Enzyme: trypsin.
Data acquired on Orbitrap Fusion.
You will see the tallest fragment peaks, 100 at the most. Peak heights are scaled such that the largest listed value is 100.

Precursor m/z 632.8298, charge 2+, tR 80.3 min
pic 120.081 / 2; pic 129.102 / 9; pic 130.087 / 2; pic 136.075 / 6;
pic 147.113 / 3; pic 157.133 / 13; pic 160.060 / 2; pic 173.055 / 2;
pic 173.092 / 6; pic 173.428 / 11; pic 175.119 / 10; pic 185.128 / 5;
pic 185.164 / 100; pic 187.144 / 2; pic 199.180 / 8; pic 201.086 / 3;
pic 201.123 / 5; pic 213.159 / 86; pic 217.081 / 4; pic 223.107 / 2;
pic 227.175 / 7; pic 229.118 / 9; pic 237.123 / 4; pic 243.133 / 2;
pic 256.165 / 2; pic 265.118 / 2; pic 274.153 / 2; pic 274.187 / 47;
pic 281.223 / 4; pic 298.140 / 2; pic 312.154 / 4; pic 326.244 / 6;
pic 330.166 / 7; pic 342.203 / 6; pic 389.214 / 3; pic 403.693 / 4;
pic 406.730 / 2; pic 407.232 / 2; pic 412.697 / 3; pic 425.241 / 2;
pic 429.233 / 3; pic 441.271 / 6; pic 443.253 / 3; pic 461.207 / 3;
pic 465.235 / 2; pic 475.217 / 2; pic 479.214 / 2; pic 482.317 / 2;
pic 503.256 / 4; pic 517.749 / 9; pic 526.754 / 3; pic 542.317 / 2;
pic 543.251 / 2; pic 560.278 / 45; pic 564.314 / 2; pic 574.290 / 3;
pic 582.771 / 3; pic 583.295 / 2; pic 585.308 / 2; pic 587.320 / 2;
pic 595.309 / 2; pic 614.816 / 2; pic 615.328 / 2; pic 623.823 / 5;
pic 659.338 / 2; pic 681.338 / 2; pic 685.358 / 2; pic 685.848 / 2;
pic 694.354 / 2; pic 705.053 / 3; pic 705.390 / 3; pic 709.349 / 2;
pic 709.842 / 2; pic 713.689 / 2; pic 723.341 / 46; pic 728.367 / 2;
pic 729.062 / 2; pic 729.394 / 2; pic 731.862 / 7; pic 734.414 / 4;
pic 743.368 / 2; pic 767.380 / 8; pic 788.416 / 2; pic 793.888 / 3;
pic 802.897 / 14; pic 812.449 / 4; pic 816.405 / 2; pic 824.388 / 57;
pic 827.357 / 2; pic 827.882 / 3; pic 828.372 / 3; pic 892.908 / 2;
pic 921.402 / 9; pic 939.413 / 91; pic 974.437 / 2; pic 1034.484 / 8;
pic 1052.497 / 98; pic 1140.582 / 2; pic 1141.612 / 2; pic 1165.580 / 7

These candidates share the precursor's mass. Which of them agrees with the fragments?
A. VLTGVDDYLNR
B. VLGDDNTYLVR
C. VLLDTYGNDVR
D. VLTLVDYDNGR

Answer: C (VLLDTYGNDVR). In terms of matched b and y ions, the counts are 6 for A, 7 for B, 17 for C and 7 for D.

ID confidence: 99%
Identified fragments:
m/z 175.119: y1 +R
m/z 274.187: y2 +V
m/z 389.214: y3 +D
m/z 503.256: y4 +N
m/z 560.278: y5 +G
m/z 723.341: y6 +Y
m/z 824.388: y7 +T
m/z 412.697: y7^2
m/z 939.413: y8 +D
m/z 1052.497: y9 +L
m/z 526.754: y9^2
m/z 1165.580: y10 +L
m/z 583.295: y10^2
m/z 213.159: b2 +VL
m/z 326.244: b3 +L
m/z 441.271: b4 +D
m/z 542.317: b5 +T
m/z 543.251: y5-17
m/z 403.693: y7-18^2
m/z 921.402: y8-18
m/z 461.207: y8-18^2
m/z 1034.484: y9-18
m/z 517.749: y9-18^2
m/z 574.290: y10-18^2
m/z 974.437: b9-17
m/z 185.164: a2
m/z 623.823: precursor-18^2
m/z 199.180: int. LL-28
m/z 201.123: int. LD-28
m/z 217.081: int. DT
m/z 227.175: int. LL
m/z 229.118: int. LD
m/z 237.123: int. TY-28
m/z 265.118: int. TY
m/z 312.154: int. LDT-18
m/z 330.166: int. LDT
m/z 342.203: int. LLD
m/z 136.075: Imm-Y